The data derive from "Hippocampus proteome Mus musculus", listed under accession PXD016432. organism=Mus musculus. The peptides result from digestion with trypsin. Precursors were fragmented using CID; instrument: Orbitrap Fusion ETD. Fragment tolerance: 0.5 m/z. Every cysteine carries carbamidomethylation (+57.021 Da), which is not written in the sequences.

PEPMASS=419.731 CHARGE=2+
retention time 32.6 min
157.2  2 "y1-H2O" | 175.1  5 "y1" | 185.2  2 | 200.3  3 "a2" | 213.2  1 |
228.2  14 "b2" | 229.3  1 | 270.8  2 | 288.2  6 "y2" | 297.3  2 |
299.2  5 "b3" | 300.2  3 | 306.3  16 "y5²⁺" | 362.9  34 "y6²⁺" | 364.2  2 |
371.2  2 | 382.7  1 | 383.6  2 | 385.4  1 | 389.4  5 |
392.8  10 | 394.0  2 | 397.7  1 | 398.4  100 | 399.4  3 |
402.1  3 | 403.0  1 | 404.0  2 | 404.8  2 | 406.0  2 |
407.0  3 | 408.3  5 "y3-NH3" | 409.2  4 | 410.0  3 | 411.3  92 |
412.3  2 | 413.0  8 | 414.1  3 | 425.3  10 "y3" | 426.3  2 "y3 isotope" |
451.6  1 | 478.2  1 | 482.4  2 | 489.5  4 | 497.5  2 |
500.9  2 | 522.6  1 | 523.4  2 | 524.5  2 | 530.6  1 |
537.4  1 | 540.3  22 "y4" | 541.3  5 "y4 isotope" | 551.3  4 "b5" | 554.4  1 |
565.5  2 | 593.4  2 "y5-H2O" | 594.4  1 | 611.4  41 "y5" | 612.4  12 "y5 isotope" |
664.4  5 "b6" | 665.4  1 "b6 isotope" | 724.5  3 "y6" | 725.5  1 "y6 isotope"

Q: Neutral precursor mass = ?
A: Taking the proton mass 1.00728 off the m/z and then multiplying by 2 gives 837.447 Da.

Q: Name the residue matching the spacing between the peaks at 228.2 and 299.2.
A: The gap comes to 71.0. The residue that fits is alanine (A), residue mass 71.0.

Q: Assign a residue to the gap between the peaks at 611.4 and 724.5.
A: Gap 113.1: leucine or isoleucine (L/I), residue mass 113.1.

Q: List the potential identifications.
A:
  [+43.0058]-AIADHIR [strong, 85%]

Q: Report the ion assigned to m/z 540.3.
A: The peak at m/z 540.3 is y4: the last 4 residues (DHIR), charge 1+.